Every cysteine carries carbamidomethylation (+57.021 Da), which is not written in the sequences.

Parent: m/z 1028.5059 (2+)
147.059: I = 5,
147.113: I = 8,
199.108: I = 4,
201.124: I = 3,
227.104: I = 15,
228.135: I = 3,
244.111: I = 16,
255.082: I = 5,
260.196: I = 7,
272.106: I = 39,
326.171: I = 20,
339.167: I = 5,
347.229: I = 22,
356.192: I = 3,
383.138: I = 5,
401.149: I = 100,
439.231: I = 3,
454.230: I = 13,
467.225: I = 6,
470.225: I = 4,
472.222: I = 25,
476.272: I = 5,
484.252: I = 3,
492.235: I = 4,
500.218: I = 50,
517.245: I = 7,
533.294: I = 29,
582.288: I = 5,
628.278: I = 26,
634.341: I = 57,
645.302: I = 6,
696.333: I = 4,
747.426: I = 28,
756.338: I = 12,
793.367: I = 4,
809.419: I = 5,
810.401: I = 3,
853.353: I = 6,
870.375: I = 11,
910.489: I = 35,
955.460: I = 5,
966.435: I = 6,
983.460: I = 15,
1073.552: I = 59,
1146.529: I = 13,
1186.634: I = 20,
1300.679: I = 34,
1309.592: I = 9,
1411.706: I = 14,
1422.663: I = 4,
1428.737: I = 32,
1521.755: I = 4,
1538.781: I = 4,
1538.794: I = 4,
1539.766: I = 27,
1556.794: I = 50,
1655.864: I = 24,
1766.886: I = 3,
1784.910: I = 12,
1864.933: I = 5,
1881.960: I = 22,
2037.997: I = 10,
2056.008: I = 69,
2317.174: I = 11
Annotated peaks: 147.113 = y1, 260.196 = y2, 347.229 = y3, 476.272 = y4, 533.294 = y5, 634.341 = y6, 747.426 = y7, 910.489 = y8, 1073.552 = y9, 1186.634 = y10, 1300.679 = y11, 1428.737 = y12, 1556.794 = y13, 1655.864 = y14, 1784.910 = y15, 1881.960 = y16, 272.106 = b2, 401.149 = b3, 500.218 = b4, 628.278 = b5, 756.338 = b6, 870.375 = b7, 983.460 = b8, 1146.529 = b9, 1309.592 = b10, 1422.663 = b11, 1411.706 = y12-NH3, 1538.781 = y13-H2O, 1539.766 = y13-NH3, 1766.886 = y15-H2O, 1864.933 = y16-NH3, 383.138 = b3-H2O, 853.353 = b7-NH3, 966.435 = b8-NH3, 147.059 = a1, 244.111 = a2, 472.222 = a4, 2056.008 = precursor, 199.108 = internal PE-CO, 201.124 = internal SL, 227.104 = internal PE, 228.135 = internal VQ, 326.171 = internal PEV, 356.192 = internal VQQ, 454.230 = internal PEVQ, 484.252 = internal QQNI, 582.288 = internal PEVQQ, 696.333 = internal PEVQQN
Potential peptides:
1) [+43.0058]-MPEVQQNIYYITGESLK (65%)
Precursor neutral mass: 2054.997 Da

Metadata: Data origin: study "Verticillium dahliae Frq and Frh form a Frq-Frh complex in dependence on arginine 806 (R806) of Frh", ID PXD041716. This sample is of Verticillium dahliae JR2 origin. Recorded for this sample: strain: JR2; material: mycelium; medium: simulated xylem medium; time: 2 days; extract: GFP pull-down eluate. Proteolysis was carried out with trypsin. Acquisition was done on Q Exactive HF. Multiply charged fragments may be listed at their singly charged m/z, since the data were charge-deconvoluted.